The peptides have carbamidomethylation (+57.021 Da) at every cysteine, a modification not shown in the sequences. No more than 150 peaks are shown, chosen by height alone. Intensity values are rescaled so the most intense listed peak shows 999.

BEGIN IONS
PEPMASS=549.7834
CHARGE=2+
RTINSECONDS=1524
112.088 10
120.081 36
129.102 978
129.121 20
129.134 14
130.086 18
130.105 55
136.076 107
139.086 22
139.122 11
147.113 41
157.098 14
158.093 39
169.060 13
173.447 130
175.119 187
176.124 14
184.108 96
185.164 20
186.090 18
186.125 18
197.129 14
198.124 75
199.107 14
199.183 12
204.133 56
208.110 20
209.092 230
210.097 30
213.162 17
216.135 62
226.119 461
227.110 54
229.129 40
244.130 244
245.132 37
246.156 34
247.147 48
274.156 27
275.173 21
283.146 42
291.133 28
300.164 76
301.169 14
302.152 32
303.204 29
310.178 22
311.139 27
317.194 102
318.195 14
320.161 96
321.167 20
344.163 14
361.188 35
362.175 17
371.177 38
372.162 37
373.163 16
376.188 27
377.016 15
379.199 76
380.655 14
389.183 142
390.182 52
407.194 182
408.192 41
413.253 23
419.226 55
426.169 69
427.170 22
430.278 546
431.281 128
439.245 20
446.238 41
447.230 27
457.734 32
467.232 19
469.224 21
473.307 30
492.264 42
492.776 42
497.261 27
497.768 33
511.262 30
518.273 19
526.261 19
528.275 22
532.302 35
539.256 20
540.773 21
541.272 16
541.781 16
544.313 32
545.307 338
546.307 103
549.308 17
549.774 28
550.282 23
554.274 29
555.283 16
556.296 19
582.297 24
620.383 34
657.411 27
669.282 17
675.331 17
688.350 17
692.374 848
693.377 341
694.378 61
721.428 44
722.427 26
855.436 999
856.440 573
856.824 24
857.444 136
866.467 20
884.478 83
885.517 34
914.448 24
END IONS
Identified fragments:
mz,ion
175.119,y1
246.156,y2
317.194,y3
430.278,y4
545.307,y5
692.374,y6
855.436,y7
244.130,b2
407.194,b3
669.282,b5
158.093,y1-NH3
229.129,y2-NH3
300.164,y3-NH3
413.253,y4-NH3
528.275,y5-NH3
226.119,b2-H2O
389.183,b3-H2O
216.135,a2
379.199,a3
540.773,parent-H2O(2+)
283.146,internal YF-CO
311.139,internal YF
376.188,internal FDI
426.169,internal YFD
112.088,imm(R-NH3)
120.081,imm(F)
136.076,imm(Y)
176.124,y1 13C
245.132,b2 13C
301.169,y3-NH3 13C
318.195,y3 13C
427.170,internal YFD 13C
431.281,y4 13C
541.272,parent-H2O(2+) 13C
546.307,y5 13C
693.377,y6 13C
694.378,y6 13C2
856.440,y7 13C
857.444,y7 13C2
Putative peptide: DKYFDIAAR
Certainty: secure
Modifications: none
Molecular formula: C50H75N13O15
Theoretical neutral mass: 1097.5506 Da
Precursor mass error: +1.5 ppm
Intensity explained: 63%
Cleavages seen: 7 of 8
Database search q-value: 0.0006
From protein: YARHG domain-containing protein (HMPREF0397_1238, D5RDF3)
Residues: 306-314
Protein's organism: Fusobacterium nucleatum
Stretches of unproven order: D1-K2

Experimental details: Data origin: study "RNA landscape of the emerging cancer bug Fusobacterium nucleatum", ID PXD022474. Sample organism: Fusobacterium nucleatum subsp. nucleatum ATCC 23726. The peptides result from digestion with trypsin. Note that the data were acquired on Orbitrap Fusion with HCD fragmentation.